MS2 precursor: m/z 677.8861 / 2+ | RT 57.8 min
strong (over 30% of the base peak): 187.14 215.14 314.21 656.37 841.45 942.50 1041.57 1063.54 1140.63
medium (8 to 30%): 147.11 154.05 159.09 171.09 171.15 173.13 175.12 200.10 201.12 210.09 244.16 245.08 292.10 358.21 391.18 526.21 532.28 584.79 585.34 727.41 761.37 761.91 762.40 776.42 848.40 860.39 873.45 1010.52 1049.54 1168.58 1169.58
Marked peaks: b2 215.14; y10 942.50; a2 187.14; y11 1041.57; b3 314.21; y7 656.37; y9 841.45; y12 1140.63; y8 727.41; y2 244.16; int AAG 200.10; y3 358.21; y1 147.11; int VT-CO 173.13; int VT 201.12
Proposed peptide: TLVVTNAAGGLNPK 99%
PTMs: none | Formula: C59H103N17O19 | Theoretical neutral mass: 1353.7616 Da | Precursor error: -2.9 ppm | Explained intensity: 60% | Cleavages seen: 9 of 13 | Source protein: Purine nucleoside phosphorylase (PNP, P00491) | Location: 110-123 | Organism: Homo sapiens | Observed mass: 1353.758 Da | Order not fixed by the main ion series: T1-L2, A8-L11

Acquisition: The sample analysed here came from Homo sapiens. The sample: strain: NB4; material: cells; medium: RPMI-1640; method: label-free nanoLC-MS/MS, Q Exactive, Top10 HCD. MS/MS fragmentation: HCD.